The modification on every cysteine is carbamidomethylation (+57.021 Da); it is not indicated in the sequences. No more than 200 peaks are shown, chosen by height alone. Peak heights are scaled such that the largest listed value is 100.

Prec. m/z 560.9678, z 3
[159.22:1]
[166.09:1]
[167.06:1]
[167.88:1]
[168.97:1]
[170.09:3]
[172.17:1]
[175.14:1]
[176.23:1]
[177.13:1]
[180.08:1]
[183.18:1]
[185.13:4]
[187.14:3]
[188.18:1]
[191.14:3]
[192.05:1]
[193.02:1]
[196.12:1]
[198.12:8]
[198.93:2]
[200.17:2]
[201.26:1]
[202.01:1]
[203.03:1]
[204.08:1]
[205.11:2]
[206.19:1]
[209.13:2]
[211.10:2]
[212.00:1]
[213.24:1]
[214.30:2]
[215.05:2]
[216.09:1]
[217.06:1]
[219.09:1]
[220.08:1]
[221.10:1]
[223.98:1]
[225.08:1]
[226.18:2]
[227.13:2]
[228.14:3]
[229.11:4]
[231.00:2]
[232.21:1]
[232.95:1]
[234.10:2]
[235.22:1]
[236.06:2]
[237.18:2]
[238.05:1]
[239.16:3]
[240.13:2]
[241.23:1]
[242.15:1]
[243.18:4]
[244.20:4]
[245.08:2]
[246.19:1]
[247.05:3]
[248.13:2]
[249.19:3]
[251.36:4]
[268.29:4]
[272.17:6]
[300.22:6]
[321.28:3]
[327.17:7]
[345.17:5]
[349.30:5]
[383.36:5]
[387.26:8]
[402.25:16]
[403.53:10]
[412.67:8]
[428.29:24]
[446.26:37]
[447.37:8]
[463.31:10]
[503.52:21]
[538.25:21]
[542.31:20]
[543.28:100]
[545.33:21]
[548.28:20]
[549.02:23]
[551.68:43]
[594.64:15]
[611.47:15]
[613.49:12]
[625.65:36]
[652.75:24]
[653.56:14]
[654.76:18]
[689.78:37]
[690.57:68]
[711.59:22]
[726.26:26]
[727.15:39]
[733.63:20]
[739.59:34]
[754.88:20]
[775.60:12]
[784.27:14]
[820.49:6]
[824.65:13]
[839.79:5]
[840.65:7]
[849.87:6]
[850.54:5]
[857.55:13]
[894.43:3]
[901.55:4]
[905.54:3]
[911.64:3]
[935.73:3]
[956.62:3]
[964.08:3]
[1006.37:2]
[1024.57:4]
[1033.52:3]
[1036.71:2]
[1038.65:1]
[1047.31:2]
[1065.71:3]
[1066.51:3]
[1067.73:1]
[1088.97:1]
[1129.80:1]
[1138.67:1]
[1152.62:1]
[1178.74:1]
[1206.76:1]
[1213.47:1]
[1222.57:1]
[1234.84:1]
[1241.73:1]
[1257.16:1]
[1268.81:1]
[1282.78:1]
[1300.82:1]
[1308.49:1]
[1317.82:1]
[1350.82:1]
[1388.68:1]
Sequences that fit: none found

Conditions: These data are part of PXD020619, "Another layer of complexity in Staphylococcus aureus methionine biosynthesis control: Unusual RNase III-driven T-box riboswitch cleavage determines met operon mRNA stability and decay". Sample organism: Staphylococcus aureus subsp. aureus str. Newman. Sample details: strain: Newman; material: cells; medium: chemically defined medium without methionine; treatment: methionine addition after methionine deprivation; dose: 10 mM methionine. Enzyme used for proteolysis: trypsin. MS2 resolution: low (0.5 m/z tolerance).